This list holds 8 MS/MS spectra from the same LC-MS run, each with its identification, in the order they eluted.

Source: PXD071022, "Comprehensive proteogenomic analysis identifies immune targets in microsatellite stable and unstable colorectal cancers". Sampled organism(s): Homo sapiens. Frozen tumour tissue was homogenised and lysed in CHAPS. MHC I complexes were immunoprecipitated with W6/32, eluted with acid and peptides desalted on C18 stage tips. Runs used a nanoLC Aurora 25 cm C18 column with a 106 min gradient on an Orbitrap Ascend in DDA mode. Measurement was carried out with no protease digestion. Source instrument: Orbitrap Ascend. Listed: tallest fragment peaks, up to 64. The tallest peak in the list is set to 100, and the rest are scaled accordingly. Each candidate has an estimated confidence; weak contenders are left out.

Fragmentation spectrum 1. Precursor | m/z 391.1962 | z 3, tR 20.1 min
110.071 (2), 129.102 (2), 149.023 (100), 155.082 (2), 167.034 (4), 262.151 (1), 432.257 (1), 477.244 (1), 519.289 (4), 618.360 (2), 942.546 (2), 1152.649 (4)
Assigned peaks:
- immonium H, 110.071
- y2, 262.151
- y4, 432.257
- y9-H2O++, 477.244
- y5, 519.289
- y6, 618.360
Top hit: EAESHVSGISR (high)
Modifications: none
Monoisotopic mass: 1170.5629 Da
Bond coverage: 4 of 10

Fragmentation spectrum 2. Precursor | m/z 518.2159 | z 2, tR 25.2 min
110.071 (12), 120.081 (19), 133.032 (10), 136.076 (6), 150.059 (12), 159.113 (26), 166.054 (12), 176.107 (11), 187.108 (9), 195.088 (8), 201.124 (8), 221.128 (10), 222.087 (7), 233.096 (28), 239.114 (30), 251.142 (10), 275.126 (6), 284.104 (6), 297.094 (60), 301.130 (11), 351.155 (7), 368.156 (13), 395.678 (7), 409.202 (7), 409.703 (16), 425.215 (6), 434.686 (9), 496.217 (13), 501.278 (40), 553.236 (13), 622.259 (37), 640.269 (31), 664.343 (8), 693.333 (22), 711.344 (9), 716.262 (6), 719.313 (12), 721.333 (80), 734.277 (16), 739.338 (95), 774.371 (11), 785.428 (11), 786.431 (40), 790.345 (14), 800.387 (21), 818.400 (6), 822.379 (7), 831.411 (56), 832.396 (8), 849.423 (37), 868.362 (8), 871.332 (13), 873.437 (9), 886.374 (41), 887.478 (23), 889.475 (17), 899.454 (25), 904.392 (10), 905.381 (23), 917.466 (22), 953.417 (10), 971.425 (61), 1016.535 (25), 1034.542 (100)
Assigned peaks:
- immonium H, 110.071
- y1, 150.059
- y2-CH4SO, 233.096
- b2, 239.114
- y2, 297.094
- b3, 368.156
- b8-H2O++, 434.686
- b4, 496.217
- b5, 553.236
- b6-H2O, 622.259
- b6, 640.269
- a7, 711.344
- b7-H2O, 721.333
- b7, 739.338
- b8-CH4SO, 822.379
- b8-H2O, 868.362
- b8, 886.374
Top hit: THEQGSVM(ox)M (very high)
Modifications: oxidation on M8
Monoisotopic mass: 1034.4161 Da
Bond coverage: 7 of 8

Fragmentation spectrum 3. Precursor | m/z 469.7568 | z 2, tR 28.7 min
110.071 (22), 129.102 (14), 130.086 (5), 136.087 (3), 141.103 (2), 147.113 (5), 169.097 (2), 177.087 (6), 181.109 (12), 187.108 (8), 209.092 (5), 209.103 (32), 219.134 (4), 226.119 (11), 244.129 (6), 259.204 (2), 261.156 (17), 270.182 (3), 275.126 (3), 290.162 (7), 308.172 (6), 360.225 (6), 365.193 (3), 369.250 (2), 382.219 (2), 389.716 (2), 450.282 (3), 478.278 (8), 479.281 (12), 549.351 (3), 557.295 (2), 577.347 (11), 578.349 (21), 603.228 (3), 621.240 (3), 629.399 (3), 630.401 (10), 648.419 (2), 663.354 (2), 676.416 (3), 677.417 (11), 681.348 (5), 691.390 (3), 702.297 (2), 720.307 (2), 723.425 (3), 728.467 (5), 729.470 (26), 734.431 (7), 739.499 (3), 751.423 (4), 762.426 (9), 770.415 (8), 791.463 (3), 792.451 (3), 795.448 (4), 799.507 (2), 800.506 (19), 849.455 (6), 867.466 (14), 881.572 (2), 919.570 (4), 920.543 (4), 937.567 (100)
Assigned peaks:
- a2, 141.103
- b2, 169.097
- y2, 177.087
- b3, 226.119
- b4-NH3, 365.193
- b4, 382.219
- y6, 557.295
- b7, 663.354
- a8, 734.431
- b8, 762.426
- y8, 770.415
- b9, 849.455
- y9, 867.466
Top hit: APGRPPSVSA (very high)
Modifications: none
Monoisotopic mass: 937.4981 Da
Bond coverage: 7 of 9
Probably mixed in: HAVGIVVNK, charge 2, m/z 468.79; its peaks: y1 147.113, b2 209.103, y2 261.156, b3 308.172, y3 360.225, b5 478.278, b6 577.347, y6 629.399, b7 676.416, y7 728.467, y8 799.507

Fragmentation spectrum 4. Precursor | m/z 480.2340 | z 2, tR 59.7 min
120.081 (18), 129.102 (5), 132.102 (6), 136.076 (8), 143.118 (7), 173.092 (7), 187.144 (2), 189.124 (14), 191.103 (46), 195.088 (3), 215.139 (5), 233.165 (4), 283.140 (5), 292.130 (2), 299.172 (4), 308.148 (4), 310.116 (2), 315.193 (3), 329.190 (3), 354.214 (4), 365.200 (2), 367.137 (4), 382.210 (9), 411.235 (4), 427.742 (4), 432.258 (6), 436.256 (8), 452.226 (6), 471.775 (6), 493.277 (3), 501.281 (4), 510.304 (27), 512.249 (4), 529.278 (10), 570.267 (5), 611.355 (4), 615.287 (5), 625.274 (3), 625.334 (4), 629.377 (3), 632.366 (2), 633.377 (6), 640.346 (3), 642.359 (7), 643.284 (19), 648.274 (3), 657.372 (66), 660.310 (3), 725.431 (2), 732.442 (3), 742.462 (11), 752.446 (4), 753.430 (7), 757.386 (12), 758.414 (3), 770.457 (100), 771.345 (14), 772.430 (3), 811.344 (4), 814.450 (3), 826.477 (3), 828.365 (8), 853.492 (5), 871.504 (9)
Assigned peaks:
- y1, 132.102
- immonium Y, 136.076
- y2, 189.124
- b2, 195.088
- y3-H2O, 299.172
- b3, 310.116
- b4, 367.137
- a6, 615.287
- b6-H2O, 625.274
- b6, 643.284
- b7, 771.345
- b8-NH3, 811.344
- b8, 828.365
Top hit: GHDGLYQGL (high)
Modifications: none
Monoisotopic mass: 958.4508 Da
Bond coverage: 6 of 8
Probably mixed in: KPANVFITA, charge 2, m/z 480.78; its peaks: y2 191.103, b4 411.235, b5 510.304, b6 657.372, b7 770.457, b8 871.504

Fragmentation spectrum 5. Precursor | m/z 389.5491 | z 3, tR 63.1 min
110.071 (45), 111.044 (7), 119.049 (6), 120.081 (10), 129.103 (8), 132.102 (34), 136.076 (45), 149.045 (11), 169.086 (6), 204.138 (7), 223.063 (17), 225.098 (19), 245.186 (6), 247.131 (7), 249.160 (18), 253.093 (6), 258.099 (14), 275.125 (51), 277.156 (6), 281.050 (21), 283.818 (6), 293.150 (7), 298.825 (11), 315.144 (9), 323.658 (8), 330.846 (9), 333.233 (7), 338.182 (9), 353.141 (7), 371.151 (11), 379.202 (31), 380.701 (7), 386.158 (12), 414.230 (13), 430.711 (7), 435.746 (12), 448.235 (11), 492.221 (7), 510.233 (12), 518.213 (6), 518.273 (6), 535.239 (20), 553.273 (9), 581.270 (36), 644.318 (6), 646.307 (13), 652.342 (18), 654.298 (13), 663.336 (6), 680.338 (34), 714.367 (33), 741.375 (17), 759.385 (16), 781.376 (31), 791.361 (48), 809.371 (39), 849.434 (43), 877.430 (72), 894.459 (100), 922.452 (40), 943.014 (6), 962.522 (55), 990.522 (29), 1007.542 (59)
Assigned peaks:
- immonium H, 110.071
- y1, 132.102
- immonium Y, 136.076
- y2, 245.186
- a2, 247.131
- b2, 275.125
- b5-NH3++, 315.144
- b5++, 323.658
- b3-H2O, 386.158
- b4, 518.213
- b8++, 518.273
- b5, 646.307
- a6, 781.376
- b6-H2O, 791.361
- b6, 809.371
- a7, 894.459
- b7, 922.452
Top hit: HHENKYLLL (very high)
Modifications: none
Monoisotopic mass: 1165.6244 Da
Bond coverage: 6 of 8

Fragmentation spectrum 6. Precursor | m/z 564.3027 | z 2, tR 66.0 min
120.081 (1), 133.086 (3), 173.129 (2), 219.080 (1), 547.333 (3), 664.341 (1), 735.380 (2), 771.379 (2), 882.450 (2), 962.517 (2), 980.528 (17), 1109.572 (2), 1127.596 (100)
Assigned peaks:
- immonium F, 120.081
- a2, 173.129
- y6, 771.379
- b8, 962.517
- prec, 1127.596
Top hit: SLRNFTSRF (high)
Modifications: none
Monoisotopic mass: 1126.5883 Da
Bond coverage: 2 of 8

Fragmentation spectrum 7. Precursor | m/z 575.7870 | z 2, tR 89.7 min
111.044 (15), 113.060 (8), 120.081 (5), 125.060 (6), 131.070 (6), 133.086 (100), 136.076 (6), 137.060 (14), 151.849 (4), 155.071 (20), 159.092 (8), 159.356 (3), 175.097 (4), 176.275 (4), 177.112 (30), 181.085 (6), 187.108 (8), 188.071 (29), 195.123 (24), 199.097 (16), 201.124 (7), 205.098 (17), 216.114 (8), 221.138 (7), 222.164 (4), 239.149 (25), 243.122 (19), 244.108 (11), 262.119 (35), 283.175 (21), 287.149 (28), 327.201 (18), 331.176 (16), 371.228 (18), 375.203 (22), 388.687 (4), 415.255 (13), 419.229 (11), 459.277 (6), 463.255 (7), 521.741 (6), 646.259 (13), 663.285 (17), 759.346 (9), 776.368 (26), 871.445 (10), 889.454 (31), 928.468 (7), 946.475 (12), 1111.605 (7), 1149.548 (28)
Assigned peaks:
- immonium W, 159.092
- y1, 205.098
- y2-H2O, 244.108
- y2, 262.119
- y3, 375.203
- b7++, 388.687
- b6-NH3, 646.259
- b6, 663.285
- b7-NH3, 759.346
- b7, 776.368
- b8-H2O, 871.445
- b8, 889.454
- b9-H2O, 928.468
- b9, 946.475
Top hit: QHDPGQLLGW (high)
Modifications: none
Monoisotopic mass: 1149.5567 Da
Bond coverage: 4 of 9

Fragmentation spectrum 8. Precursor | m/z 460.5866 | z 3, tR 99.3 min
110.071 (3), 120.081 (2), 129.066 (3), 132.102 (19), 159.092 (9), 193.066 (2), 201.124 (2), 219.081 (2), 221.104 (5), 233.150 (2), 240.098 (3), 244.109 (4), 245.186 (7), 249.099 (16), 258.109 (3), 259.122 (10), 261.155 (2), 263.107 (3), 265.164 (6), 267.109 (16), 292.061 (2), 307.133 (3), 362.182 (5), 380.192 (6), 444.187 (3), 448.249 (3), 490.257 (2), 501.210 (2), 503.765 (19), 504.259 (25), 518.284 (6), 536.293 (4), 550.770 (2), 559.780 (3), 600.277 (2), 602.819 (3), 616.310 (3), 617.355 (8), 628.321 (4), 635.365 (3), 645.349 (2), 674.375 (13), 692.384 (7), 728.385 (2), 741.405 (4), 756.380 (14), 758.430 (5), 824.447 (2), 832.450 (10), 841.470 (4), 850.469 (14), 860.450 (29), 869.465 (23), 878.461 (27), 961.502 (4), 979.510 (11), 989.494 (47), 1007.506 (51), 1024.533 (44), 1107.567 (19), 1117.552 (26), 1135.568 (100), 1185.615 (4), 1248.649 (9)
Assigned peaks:
- immonium H, 110.071
- y1, 132.102
- immonium W, 159.092
- int EQ-H2O, 240.098
- int GW, 244.109
- y2, 245.186
- b2-H2O, 249.099
- int EQ, 258.109
- b2, 267.109
- b3-H2O, 362.182
- b3, 380.192
- int WEQ, 444.187
- int GWEQ, 501.210
- b8++, 504.259
- b4-H2O, 518.284
- b4, 536.293
- b10-NH3++, 616.310
- b5-H2O, 617.355
- b5, 635.365
- b6-H2O, 674.375
- b6, 692.384
- a7, 850.469
- b7-H2O, 860.450
- b7, 878.461
- a8, 979.510
- b8-H2O, 989.494
- b8, 1007.506
- a9, 1107.567
- b9-H2O, 1117.552
- b9, 1135.568
- b10, 1248.649
Top hit: EHIRVGWEQLL (very high)
Modifications: none
Monoisotopic mass: 1378.7357 Da
Bond coverage: 9 of 10